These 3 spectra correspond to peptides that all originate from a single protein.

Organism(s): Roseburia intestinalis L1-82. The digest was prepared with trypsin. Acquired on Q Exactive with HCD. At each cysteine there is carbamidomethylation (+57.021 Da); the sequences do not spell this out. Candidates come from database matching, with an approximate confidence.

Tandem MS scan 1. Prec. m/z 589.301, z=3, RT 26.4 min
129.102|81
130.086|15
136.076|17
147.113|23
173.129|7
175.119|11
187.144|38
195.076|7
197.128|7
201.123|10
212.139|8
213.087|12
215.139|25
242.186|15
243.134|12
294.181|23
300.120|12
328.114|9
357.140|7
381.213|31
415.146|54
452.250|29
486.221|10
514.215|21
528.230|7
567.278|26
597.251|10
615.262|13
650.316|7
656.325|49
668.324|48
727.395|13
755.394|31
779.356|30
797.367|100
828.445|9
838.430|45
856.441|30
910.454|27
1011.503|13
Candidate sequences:
1. KLPDSDVTIETDASFK	high, 99%
Ions assigned: 129.10 = y1-H2O | 130.09 = y1-NH3 | 147.11 = y1 | 173.13 = internal VT-CO | 187.14 = internal TI-CO | 197.13 = internal TI-H2O | 201.12 = internal VT | 213.09 = internal PD | 215.14 = internal TI | 242.19 = b2 | 243.13 = internal IE | 294.18 = y2 | 300.12 = internal PDS | 381.21 = y3 | 415.15 = internal PDSD | 452.25 = y4 | 514.22 = internal PDSDV | 567.28 = y5 | 615.26 = internal PDSDVT | 650.32 = y6-H2O | 656.33 = b6 | 668.32 = y6 | 727.40 = a7 | 755.39 = b7 | 779.36 = y7-H2O | 797.37 = y7 | 828.45 = a8 | 838.43 = b8-H2O | 856.44 = b8 | 910.45 = y8 | 1011.50 = y9

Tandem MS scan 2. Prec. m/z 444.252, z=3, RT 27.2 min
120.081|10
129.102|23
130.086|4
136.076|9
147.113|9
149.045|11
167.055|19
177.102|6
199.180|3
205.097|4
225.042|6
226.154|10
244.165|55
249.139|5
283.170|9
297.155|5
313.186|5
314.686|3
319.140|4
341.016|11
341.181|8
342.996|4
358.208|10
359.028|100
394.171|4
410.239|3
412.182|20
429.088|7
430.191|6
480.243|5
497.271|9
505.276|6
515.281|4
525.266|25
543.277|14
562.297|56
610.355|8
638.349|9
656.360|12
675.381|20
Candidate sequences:
1. EGKDILIGFNPK	high, 99%
Ions assigned: 120.08 = imm. F | 129.10 = y1-H2O | 130.09 = y1-NH3 | 147.11 = y1 | 177.10 = internal GF-CO | 205.10 = internal GF | 226.15 = y2-H2O | 244.17 = y2 | 297.16 = b3-H2O | 319.14 = internal GFN | 341.18 = y3-NH3 | 358.21 = y3 | 412.18 = b4-H2O | 430.19 = b4 | 505.28 = y4 | 515.28 = a5 | 525.27 = b5-H2O | 543.28 = b5 | 562.30 = y5 | 638.35 = b6-H2O | 656.36 = b6 | 675.38 = y6

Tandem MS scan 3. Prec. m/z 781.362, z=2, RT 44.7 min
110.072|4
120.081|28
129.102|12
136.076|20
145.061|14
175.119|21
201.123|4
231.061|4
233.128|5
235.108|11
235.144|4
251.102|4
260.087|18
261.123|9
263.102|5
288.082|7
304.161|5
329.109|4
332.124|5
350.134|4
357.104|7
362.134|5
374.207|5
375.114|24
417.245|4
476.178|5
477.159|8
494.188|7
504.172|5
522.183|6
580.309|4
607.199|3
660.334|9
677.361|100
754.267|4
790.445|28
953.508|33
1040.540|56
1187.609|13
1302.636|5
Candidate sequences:
1. SGDDFSYIPYIER	high, 99%
Ions assigned: 120.08 = imm. F | 136.08 = imm. Y | 145.06 = b2 | 175.12 = y1 | 231.06 = internal DD | 233.13 = internal PY-CO | 235.11 = internal FS | 251.10 = internal SY | 260.09 = b3 | 261.12 = internal PY | 263.10 = internal DF | 288.08 = internal GDD | 304.16 = y2 | 332.12 = internal DFS-H2O | 350.13 = internal DFS | 357.10 = b4-H2O | 374.21 = internal YIP | 375.11 = b4 | 417.25 = y3 | 494.19 = a5 | 504.17 = b5-H2O | 522.18 = b5 | 580.31 = y4 | 660.33 = y5-NH3 | 677.36 = y5 | 754.27 = b7-H2O | 790.45 = y6 | 953.51 = y7 | 1040.54 = y8 | 1187.61 = y9 | 1302.64 = y10

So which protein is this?
Beta sliding clamp (dnaN, C7GCK5).

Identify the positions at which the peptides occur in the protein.
KLPDSDVTIETDASFK (98-113), SGDDFSYIPYIER (129-141), EGKDILIGFNPK (329-340).

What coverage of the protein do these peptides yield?
Coverage: 41 of 388 residues, 11%.